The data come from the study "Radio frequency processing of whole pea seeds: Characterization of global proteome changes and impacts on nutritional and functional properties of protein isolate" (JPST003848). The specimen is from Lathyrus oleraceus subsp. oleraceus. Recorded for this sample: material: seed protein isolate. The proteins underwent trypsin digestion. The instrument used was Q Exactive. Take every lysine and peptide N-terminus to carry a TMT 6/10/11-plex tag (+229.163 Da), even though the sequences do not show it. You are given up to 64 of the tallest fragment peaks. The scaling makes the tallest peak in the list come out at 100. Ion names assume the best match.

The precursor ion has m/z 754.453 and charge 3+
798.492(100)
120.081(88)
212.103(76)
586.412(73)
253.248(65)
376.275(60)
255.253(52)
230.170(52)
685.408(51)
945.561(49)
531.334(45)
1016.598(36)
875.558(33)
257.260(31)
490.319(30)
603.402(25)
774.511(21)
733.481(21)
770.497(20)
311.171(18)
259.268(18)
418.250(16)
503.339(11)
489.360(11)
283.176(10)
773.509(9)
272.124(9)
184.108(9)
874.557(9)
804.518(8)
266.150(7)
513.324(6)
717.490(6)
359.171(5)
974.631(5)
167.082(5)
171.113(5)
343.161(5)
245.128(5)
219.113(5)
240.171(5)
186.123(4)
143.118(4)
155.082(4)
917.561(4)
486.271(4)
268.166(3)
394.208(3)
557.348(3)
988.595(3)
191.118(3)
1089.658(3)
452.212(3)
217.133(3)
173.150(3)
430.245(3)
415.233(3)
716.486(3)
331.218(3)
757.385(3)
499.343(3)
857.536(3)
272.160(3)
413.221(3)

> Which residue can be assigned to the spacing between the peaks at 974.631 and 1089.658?
gap=115.027; residue=aspartate (D); residue mass=115.027

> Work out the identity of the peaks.
b6	798.492
imm. F	120.081
y3	586.412
y1	376.275
intact tag	230.170
b5	685.408
b7	945.561
b3	531.334
b8	1016.598
y6	875.558
y4	733.481
a6	770.497
b2	418.250
a3	503.339
y2	489.360
internal-VGD	272.124
y5	804.518
b3-H2O	513.324
y7	974.631
internal-GI	171.113
internal-AVGD	343.161
internal-FP	245.128
internal-FA	219.113
internal-GI-CO	143.118
internal-PG	155.082
a7	917.561
internal-PGIFA	486.271
internal-IPG	268.166
internal-FA-CO	191.118
y8	1089.658
internal-FP-CO	217.133
internal-PGIF	415.233
b1	331.218

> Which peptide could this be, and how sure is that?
{"TSIPGIFAVGDVAAFPLK": 0.99}